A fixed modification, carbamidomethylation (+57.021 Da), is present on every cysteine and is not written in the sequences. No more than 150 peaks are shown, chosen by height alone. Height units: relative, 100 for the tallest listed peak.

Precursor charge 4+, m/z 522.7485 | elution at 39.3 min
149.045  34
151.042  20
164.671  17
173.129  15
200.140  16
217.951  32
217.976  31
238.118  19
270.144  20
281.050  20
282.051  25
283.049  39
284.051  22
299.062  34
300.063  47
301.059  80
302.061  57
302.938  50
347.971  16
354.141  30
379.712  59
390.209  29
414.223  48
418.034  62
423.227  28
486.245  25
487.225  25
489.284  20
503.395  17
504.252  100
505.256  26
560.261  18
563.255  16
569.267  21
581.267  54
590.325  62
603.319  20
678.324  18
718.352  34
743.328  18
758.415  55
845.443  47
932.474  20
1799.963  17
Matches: {"NIHTDPKESNFSDVNTNR": "90%"}
Mods: none; Chemical formula: C86H134N28O33; Precursor mass error: -0.9 ppm; Explained intensity: 29%; Backbone bonds with an ion: 6 of 17; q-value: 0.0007; Taxon: Homo sapiens; Measured neutral mass: 2086.965 Da; Order not shown by the fragments: N1-D5, K7-S12, T16-R18
Assigned peaks:
* 200.140 = a2
* 354.141 = HTD internal
* 390.209 = y3
* 486.245 = y4-H2O
* 487.225 = y4-NH3
* 504.252 = y4
* 505.256 = y4 13C
* 560.261 = b10-NH3²⁺
* 563.255 = b5-H2O
* 581.267 = b5
* 603.319 = y5
* 678.324 = b6
* 718.352 = y6
* 743.328 = b13²⁺
Probably co-isolated: LSSPATLNSR, charge 2, m/z 523.29; its peaks: y5 590.325, y7 758.415, y8 845.443, y9 932.474

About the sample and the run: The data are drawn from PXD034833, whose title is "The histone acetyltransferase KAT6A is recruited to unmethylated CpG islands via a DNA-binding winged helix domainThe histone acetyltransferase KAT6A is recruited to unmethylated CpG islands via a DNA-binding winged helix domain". Organism of origin: Homo sapiens. Sample conditions: strain: HEK293; material: cells; extract: FLAG immunoprecipitation. Proteolytic enzyme: trypsin. Acquired on Q Exactive HF with HCD.